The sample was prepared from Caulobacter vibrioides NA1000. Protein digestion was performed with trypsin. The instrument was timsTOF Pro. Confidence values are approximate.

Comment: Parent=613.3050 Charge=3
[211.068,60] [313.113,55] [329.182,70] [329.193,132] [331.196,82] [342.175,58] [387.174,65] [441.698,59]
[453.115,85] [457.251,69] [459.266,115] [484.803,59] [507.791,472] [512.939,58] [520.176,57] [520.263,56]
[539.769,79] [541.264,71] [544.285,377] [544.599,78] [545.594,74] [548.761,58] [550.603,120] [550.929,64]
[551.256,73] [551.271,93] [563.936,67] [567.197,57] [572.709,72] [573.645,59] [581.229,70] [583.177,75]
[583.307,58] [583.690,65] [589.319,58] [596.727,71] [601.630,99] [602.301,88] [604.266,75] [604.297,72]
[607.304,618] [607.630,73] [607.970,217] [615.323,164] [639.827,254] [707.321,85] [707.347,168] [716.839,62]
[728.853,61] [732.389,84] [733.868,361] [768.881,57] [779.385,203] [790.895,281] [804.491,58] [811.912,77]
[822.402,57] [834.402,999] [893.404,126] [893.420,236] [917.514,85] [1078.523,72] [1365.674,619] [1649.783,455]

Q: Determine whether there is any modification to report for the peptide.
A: Yes; carbamidomethylation on K9.

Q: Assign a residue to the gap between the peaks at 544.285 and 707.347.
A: Gap: 163.062 | Match: tyrosine (Y) | Residue mass: 163.063

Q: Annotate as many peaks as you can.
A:
y3: 329.193
y4: 457.251
y5: 544.285
y6: 707.347
y8: 893.404
y9: 1078.523
y9++: 539.769
y11++: 639.827
y12: 1365.674
y13++: 733.868
y14++: 790.895
y15++: 834.402
y15-H2O: 1649.783
p-H2O+++: 607.304
p-NH3+++: 607.630

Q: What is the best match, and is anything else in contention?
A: GLSNTSTVK(cam)DAYSQPGR 90%